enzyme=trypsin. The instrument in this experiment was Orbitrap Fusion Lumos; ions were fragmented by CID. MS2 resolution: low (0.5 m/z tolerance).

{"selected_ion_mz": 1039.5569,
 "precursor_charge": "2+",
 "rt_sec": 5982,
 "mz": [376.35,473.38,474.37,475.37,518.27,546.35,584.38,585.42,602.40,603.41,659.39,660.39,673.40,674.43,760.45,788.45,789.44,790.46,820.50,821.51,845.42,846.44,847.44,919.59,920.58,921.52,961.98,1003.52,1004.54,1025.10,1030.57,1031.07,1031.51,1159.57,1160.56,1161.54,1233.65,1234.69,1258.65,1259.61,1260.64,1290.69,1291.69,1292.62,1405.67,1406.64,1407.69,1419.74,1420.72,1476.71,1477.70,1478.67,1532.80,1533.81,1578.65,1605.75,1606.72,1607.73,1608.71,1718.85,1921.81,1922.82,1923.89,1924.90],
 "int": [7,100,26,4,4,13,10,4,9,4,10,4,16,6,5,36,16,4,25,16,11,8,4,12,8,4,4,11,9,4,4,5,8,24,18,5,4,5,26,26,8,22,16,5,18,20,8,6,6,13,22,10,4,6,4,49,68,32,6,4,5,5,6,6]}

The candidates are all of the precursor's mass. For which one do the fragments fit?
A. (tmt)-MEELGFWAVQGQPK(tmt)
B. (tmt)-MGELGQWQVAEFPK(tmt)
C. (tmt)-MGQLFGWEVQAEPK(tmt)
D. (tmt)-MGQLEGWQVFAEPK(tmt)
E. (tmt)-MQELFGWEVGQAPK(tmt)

D fits best.

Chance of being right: 99%
Assigned peaks:
y1 +K(tmt)	376.35
y2 +P	473.38
y3 +E	602.40
y4 +A	673.40
y5 +F	820.50
y6 +V	919.59
y8 +WQ	1233.65
y9 +G	1290.69
y10 +E	1419.74
y11 +L	1532.80
b3 +(tmt)-MGQ	546.35
b4 +L	659.39
b5 +E	788.45
b6 +G	845.42
b7 +W	1031.51
b8 +Q	1159.57
b9 +V	1258.65
b10 +F	1405.67
b11 +A	1476.71
b12 +E	1605.75
y3-H2O	584.38
a3	518.27
a5	760.45
a7	1003.52
y2 M+1	474.37
y3 M+1	603.41
b4 M+1	660.39
y4 M+1	674.43
b5 M+1	789.44
y5 M+1	821.51
b6 M+1	846.44
y6 M+1	920.58
b8 M+1	1160.56
b9 M+1	1259.61
y9 M+1	1291.69
b10 M+1	1406.64
y10 M+1	1420.72